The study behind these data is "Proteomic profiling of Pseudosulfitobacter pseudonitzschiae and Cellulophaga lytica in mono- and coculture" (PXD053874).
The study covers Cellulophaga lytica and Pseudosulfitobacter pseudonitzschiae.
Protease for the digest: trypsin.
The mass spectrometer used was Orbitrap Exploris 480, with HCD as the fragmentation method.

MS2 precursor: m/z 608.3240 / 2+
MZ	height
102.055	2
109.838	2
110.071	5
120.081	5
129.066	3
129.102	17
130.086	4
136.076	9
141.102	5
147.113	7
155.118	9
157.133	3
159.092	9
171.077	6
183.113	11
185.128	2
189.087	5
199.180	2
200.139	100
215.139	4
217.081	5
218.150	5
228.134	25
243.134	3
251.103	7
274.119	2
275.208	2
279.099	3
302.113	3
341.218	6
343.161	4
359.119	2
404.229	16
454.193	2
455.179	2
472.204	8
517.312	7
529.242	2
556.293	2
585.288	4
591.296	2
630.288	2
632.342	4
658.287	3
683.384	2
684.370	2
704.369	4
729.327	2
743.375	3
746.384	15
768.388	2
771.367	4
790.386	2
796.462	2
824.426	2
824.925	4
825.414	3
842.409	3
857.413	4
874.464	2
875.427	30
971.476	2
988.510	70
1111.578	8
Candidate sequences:
1. NILENDLWAK 0.99
Modified residues: none | Calculated mass: 1214.6295 Da | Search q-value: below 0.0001 | Protein: Maf-like protein (Celly_3153, F0RE15) | Residues: 183-192 | Protein's organism: Cellulophaga lytica | Order not shown by the fragments: N1-I2
Peak identities: imm(E) (102.055), y_1-H2O (129.102), y_1-NH3 (130.086), y_1 (147.113), imm(W) (159.092), a_2 (200.139), internal LE-CO (215.139), y_2 (218.150), b_2 (228.134), internal LE (243.134), b_3 (341.218), internal NDL (343.161), internal END (359.119), y_3 (404.229), internal LEND (472.204), y_4 (517.312), internal NDLW (529.242), y_5 (632.342), y_6 (746.384), y_7-H2O (857.413), y_7 (875.427), y_8-NH3 (971.476), y_8 (988.510)